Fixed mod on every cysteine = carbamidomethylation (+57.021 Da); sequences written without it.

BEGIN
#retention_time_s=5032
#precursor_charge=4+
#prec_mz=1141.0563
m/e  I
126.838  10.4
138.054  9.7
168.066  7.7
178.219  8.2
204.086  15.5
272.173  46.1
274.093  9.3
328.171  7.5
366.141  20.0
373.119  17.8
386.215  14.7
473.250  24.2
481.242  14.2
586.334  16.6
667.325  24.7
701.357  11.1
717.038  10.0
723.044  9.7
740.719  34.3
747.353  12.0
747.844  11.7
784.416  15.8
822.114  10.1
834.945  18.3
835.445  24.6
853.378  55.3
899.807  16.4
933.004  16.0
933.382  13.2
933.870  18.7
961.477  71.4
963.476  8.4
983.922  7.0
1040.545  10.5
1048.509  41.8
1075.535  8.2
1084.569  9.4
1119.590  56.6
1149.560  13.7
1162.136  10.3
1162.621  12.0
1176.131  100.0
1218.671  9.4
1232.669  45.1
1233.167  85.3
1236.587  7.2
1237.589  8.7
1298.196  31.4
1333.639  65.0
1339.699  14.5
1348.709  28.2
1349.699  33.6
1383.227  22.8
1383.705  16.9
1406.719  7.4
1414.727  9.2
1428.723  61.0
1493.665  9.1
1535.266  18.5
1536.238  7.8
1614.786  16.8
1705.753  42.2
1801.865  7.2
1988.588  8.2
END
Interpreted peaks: 272.173 -> y2+, 373.119 -> int(CPD), 386.215 -> y3+, 473.250 -> y4+, 481.242 -> y8++, 586.334 -> y5+, 667.325 -> y12++, 701.357 -> y6+, 723.044 -> b18+++, 784.416 -> b20+++, 822.114 -> b21+++, 834.945 -> b13++, 835.445 -> b13++ M+1, 853.378 -> y15++, 933.004 -> b15++, 961.477 -> y8+, 983.922 -> y17++, 1040.545 -> b17++, 1048.509 -> y9+, 1075.535 -> b18-NH3++, 1119.590 -> b19++, 1149.560 -> y10+, 1176.131 -> b20++, 1232.669 -> b21++, 1233.167 -> b21++ M+1, 1236.587 -> y11+, 1237.589 -> y11+ M+1, 1298.196 -> b22++, 1333.639 -> y12+, 1339.699 -> b23-H2O++, 1348.709 -> b23++, 1428.723 -> b24++, 1493.665 -> y13+, 1614.786 -> b27++, 1705.753 -> y15+
Putative peptide: RIFYLPAYNCTLRPVSQSAIIMTCPDCPSTSPYDLSNPR
Match confidence: 0.98
Mods: only the fixed ones
Elemental formula: C199H310N54O61S4
Calculated monoisotopic mass: 4560.1698 Da
Neutral mass: 4560.196 Da

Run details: Peptides were generated by digestion with trypsin. Instrument: Orbitrap Fusion Lumos (fragmentation by HCD).